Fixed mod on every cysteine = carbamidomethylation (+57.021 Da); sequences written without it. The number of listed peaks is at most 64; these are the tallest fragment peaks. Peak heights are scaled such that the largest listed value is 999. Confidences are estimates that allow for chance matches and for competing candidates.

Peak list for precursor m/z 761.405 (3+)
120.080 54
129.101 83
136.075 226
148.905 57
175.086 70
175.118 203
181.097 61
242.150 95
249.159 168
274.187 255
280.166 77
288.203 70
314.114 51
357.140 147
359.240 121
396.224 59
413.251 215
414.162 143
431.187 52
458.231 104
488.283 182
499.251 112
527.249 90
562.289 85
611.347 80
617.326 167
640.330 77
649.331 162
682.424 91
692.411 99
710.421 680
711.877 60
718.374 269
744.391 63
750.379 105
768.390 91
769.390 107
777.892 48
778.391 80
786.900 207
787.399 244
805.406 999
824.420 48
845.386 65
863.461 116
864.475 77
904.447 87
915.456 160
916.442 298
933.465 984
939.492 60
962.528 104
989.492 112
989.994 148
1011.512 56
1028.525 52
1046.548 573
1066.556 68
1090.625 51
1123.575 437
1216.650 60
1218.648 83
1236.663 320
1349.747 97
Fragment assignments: 175.118 y1 +R; 288.203 y2 +I; 359.240 y3 +A; 488.283 y4 +E; 617.326 y5 +E; 718.374 y6 +T; 805.406 y7 +S; 933.465 y8 +Q; 1046.548 y9 +L; 1216.650 y11 +GL; 786.900 y15²⁺; 413.251 b4; 611.347 b6 +PT; 710.421 b7 +V; 1066.556 b11; 1123.575 b12 +G; 562.289 b12²⁺; 1236.663 b13 +L; 1349.747 b14 +L; 787.399 y7-H2O; 915.456 y8-H2O; 916.442 y8-NH3; 458.231 y8-H2O²⁺; 777.892 y15-H2O²⁺; 778.391 y15-NH3²⁺; 396.224 b4-NH3; 692.411 b7-H2O; 1218.648 b13-H2O; 989.492 b20-NH3²⁺; 682.424 a7; 242.150 internal LQ; 357.140 internal PGSD; 414.162 internal PGSDG; 527.249 internal PGSDGL; 989.994 b20-NH3²⁺ M+1
Match: KANVPTVPGSDGLLQSTEEAIR
How sure: near certain, 99%
Mods: none
Backbone bonds with an ion: 14 of 21
Organism: Pisum sativum
Measured neutral mass: 2281.193 Da
Residues whose order the peaks leave open: K1-V4, P5-T6, P8-D11

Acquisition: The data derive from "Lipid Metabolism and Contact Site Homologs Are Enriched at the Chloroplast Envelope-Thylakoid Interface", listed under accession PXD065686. Sampled organism(s): Lathyrus oleraceus. Sample details: material: chloroplast membrane fraction; extract: sucrose gradient membrane fraction, in-gel tryptic digest. The proteins had been digested by trypsin. MS used: Orbitrap Eclipse.